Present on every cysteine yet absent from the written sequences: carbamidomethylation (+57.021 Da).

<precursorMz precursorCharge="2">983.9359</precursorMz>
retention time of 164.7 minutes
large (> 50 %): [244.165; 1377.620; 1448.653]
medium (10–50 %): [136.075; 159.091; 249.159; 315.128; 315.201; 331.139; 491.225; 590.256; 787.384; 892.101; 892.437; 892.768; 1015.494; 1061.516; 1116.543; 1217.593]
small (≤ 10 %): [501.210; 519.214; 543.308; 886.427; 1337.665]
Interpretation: STSGWACTTDIEDDLAPK
Est. probability: 99%
Molecular formula: C82H127N21O33S; Calculated mass: 1965.8626 Da; Precursor error: -2.7 ppm; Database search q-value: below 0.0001; Order not shown by the fragments: S1-W5, D10-I11, E12-D13, D14-L15, P17-K18
Peak labels:
y2 244.165
y3 315.201
y5 543.308
y7 787.384
y9 1015.494
y10 1116.543
y11 1217.593
y12 1377.620
y13 1448.653
b5 519.214
b6 590.256
b4-H2O 315.128
b5-H2O 501.210
a5 491.225
int(SGW) 331.139
imm W 159.091

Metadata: Species sampled: Pseudomonas putida KT2440. Experimental condition: strain: PaW85 (KT2440 isogenic); material: whole cells; genotype: rluA deletion; medium: M9 glucose + casamino acids; time: mid-log phase. Proteolysis: trypsin. The data come from LTQ Orbitrap XL.